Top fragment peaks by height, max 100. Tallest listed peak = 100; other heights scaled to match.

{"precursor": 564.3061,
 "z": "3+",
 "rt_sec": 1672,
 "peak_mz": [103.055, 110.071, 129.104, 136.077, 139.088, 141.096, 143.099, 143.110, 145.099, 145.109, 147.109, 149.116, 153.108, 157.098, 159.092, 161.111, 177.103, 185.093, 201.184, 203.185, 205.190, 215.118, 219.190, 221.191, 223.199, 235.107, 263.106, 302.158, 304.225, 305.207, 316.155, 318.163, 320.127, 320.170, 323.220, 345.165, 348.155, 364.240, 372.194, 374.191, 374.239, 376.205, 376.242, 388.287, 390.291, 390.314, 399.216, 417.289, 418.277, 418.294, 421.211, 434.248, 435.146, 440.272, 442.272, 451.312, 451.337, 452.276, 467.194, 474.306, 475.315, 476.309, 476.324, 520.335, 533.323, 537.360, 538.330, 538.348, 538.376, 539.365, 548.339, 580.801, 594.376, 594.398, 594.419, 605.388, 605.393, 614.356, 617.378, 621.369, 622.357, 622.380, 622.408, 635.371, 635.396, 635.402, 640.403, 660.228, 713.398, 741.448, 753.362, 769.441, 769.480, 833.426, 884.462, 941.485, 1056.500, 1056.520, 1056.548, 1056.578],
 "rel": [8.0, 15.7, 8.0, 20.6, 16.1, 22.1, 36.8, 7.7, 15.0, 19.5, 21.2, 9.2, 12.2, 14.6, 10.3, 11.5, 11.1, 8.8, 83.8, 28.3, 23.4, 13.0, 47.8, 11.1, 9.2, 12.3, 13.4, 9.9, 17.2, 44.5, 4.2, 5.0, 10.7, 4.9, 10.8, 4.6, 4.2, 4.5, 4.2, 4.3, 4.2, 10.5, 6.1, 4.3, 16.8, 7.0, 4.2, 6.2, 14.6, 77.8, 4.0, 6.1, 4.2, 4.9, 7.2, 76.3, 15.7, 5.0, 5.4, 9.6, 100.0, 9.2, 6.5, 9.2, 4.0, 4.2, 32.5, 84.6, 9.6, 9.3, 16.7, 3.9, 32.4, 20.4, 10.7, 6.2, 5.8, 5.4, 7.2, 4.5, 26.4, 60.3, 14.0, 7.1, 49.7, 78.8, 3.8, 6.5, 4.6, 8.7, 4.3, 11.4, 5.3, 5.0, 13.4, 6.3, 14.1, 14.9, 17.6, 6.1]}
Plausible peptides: {"[iTRAQ8plex]-LGFFDGDPSK[iTRAQ8plex]": "99%"}
Mods: an iTRAQ 8-plex tag on the N-terminus and an iTRAQ 8-plex tag on K10 | Error: -13.2 ppm | Share of listed intensity explained: 38% | Order taken from the database: none
Annotated peaks:
tag ion	305.207
a1	390.291
b1	418.294
internal-FDGD	435.146
y1	451.312
b2	475.315
y2-H2O	520.335
y2	538.348
a3	594.398
y3-H2O	617.378
b3	622.380
y3	635.402
a4	741.448
b4	769.441
b5	884.462
b6	941.485
b7	1056.520

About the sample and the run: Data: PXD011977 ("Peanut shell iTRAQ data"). Sampled organism(s): Arachis hypogaea. Digested with trypsin. Measured on TripleTOF 5600.